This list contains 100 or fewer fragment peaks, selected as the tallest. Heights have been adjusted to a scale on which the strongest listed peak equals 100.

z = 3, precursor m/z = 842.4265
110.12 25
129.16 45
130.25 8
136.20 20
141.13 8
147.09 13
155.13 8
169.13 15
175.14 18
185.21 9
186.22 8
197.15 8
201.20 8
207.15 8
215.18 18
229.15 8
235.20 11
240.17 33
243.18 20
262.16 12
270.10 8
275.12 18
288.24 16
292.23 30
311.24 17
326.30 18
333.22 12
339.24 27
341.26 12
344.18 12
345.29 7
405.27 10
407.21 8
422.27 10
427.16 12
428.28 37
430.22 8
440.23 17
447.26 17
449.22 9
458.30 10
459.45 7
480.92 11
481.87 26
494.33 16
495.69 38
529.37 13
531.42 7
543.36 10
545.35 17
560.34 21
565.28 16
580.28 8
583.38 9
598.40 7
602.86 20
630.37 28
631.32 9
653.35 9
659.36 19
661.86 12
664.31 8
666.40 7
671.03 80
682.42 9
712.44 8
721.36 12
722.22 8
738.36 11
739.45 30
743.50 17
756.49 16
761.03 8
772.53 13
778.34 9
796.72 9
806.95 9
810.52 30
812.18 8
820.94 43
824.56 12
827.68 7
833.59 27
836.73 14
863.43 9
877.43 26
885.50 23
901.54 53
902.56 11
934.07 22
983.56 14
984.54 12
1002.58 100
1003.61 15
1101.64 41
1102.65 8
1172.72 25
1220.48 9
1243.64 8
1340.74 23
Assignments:
* 110.12 = H immonium
* 129.16 = y1-H2O
* 147.09 = y1
* 262.16 = y2
* 275.12 = b2-NH3
* 292.23 = b2
* 333.22 = y3
* 447.26 = y4
* 495.69 = b8(2+)
* 545.35 = b9(2+)
* 560.34 = y5
* 653.35 = b11(2+)
* 659.36 = y6
* 738.36 = b6-H2O
* 739.45 = b13(2+)
* 756.49 = b6
* 772.53 = y7
* 820.94 = b14(2+)
* 877.43 = b15(2+)
* 885.50 = y8 or y16(2+)
* 934.07 = b16(2+)
* 983.56 = b17(2+)
* 1220.48 = y11
Interpretation: (+26)-HKAEYTPHVDTGDYIIVLNADK (40%) or something unlisted (60%)
Precursor neutral mass: 2524.258 Da

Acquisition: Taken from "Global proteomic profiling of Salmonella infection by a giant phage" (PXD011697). Sample details: organism: Salmonella enterica serovar Typhimurium; material: cells; medium: M9CA medium with glucose. Proteolysis was carried out with trypsin. MS instrument: Orbitrap Fusion Lumos. MS2 resolution: low (0.5 m/z tolerance).